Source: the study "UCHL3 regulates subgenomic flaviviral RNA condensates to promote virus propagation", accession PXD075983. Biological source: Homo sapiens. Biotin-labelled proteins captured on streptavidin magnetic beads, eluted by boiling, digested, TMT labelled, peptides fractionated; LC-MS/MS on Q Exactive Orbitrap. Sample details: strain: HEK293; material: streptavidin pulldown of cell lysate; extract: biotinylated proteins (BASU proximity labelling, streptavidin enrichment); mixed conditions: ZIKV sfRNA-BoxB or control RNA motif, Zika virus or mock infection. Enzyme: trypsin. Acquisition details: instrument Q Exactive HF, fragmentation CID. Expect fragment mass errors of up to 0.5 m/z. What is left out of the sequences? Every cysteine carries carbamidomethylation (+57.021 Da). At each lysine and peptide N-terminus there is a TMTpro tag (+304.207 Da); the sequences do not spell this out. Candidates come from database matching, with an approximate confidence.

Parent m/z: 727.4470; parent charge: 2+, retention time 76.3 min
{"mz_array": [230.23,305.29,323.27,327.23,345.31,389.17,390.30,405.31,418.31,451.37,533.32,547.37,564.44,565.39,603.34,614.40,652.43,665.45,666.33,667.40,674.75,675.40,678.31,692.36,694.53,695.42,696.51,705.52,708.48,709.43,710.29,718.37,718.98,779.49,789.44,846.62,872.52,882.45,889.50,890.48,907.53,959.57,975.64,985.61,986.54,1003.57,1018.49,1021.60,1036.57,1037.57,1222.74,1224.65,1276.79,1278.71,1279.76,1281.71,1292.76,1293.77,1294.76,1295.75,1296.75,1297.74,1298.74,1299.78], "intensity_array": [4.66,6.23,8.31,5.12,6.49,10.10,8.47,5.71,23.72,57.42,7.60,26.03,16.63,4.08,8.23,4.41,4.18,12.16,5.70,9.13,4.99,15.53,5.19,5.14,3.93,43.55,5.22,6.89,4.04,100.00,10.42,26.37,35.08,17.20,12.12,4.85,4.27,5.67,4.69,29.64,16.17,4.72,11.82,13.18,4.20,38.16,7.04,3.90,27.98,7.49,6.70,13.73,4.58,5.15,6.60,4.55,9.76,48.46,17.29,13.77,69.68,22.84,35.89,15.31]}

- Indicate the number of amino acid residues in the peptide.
  Number of residues: 7.

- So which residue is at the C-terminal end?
  K, lysine.

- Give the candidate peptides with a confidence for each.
  LEQNTIK
Confidence in the match: 99%

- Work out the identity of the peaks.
  451.37	y(1)
1003.57	b(6)
890.48	b(5)
1036.57	y(6)
718.37	precursor-H2O++
547.37	b(2)
418.31	b(1)
779.49	y(4)
564.44	y(2)
907.53	y(5)
675.40	b(3)
985.61	b(6)-H2O
665.45	y(3)
789.44	b(4)
1037.57	y(6) iso1
1018.49	y(6)-H2O
666.33	y(3) iso1
889.50	y(5)-H2O
872.52	b(5)-H2O
565.39	y(2) iso1